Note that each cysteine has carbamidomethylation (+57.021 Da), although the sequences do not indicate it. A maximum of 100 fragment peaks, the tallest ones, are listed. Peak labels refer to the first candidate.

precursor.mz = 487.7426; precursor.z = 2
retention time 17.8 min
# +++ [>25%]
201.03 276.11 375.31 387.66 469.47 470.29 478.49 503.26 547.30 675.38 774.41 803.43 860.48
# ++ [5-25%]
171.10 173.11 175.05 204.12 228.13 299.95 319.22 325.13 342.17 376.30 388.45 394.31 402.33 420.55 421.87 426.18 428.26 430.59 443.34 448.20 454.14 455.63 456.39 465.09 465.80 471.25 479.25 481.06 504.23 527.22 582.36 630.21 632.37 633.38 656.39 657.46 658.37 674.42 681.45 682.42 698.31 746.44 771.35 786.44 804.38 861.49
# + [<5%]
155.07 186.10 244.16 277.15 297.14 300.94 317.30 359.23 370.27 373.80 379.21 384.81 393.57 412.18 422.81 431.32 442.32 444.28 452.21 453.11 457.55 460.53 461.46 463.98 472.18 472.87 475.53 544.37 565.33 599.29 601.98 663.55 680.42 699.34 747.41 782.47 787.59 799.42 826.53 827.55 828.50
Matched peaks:
ion	m/z
p-H2O++	478.49
y7+	774.41
y6+	675.38
y7++	387.66
y5+	547.30
b2+	201.03
y4+	448.20
b6+	656.39
y3+	319.22
b4+	428.26
b5+	527.22
a2+	173.11
b7+	771.35
y2+	204.12
b6+ isotope	657.46
y2-H2O+	186.10
First choice: AEVQVEN[+0.9840]GK
Chance of being right: 0.99
Monoisotopic mass: 973.4716 Da
Error: -1.0 ppm
Protein match: Diaminopimelate epimerase (dapF, O32114)
Location: 109-117
Observed mass: 973.471 Da
Order not fixed by the main ion series: A1-E2, G8-K9

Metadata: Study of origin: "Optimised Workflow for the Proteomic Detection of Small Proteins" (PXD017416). Taxonomy: Bacillus subtilis subsp. subtilis str. 168. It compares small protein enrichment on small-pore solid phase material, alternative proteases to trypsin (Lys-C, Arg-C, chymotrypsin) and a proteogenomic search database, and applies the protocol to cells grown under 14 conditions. Sample details: strain: 168 trp+; material: cells; extract: trypsin digest; method: LTQ Orbitrap Elite, CID. Enzyme: trypsin. Frag. method: CID. Fragment tolerance: 0.5 m/z.